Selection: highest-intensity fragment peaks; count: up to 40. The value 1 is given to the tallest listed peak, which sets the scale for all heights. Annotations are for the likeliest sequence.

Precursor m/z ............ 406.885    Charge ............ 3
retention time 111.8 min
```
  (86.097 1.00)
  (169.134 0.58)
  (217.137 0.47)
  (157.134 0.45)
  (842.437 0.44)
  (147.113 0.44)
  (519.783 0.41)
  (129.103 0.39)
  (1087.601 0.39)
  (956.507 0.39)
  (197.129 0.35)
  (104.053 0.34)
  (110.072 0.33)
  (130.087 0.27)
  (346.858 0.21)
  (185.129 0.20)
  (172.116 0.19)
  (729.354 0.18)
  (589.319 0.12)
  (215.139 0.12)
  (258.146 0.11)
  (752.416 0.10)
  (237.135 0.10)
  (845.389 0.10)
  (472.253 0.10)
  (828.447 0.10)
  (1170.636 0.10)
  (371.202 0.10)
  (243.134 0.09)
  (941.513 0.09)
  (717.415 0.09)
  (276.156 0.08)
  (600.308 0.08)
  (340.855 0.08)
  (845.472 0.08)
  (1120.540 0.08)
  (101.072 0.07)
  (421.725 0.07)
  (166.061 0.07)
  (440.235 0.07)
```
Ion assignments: 86.097 is imm. L/I, 101.072 is imm. Q, 104.053 is imm. M, 129.103 is y1-H2O, 130.087 is y1-NH3, 147.113 is y1, 157.134 is AL-CO internal, 185.129 is AL internal, 215.139 is LE-CO internal, 217.137 is a2, 243.134 is LE internal, 258.146 is KE internal, 589.319 is y5, 717.415 is y6, 828.447 is y7-NH3, 845.472 is y7, 956.507 is y8-H2O, 1087.601 is y9
ID: MLEQKEEALK
Assignment confidence: 99%
Modifications: none; Theoretical neutral mass: 1217.6326 Da; Bond coverage: 5 of 9; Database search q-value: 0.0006

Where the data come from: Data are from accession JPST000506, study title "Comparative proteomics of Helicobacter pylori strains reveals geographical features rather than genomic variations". Proteolytic enzyme: trypsin.